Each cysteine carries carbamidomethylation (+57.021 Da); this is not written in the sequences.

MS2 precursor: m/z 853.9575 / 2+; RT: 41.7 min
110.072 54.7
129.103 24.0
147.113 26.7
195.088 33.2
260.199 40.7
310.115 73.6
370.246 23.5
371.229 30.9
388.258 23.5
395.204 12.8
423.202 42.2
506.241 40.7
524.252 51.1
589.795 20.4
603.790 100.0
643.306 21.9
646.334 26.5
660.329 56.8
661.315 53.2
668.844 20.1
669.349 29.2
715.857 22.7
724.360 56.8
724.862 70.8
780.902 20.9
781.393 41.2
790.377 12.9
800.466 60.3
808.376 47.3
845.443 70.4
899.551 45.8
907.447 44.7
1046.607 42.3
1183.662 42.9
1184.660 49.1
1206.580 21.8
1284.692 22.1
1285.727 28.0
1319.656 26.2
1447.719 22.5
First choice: HGDLTHFVANNLQLK (prob. 99%)
Monoisotopic mass: 1705.8900 Da; Intensity explained: 85%; Cleavages seen: 11 of 14; Taxon: Homo sapiens
Ion assignments:
147.113 y1
260.199 y2
388.258 y3
800.466 y7
1046.607 y9
1183.662 y10
195.088 b2
310.115 b3
423.202 b4
524.252 b5
661.315 b6
808.376 b7
907.447 b8
1206.580 b11
603.790 b11^2
1319.656 b12
660.329 b12^2
1447.719 b13
724.360 b13^2
780.902 b14^2
129.103 y1-H2O
370.246 y3-H2O
371.229 y3-NH3
506.241 b5-H2O
643.306 b6-H2O
790.377 b7-H2O
715.857 b13-NH3^2
395.204 a4
845.443 p-NH3^2
110.072 immonium H
724.862 b13^2 isotope
1184.660 y10 isotope

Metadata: Species of origin: Homo sapiens. The protein sample was treated with trypsin for digestion. The fragments were produced by HCD.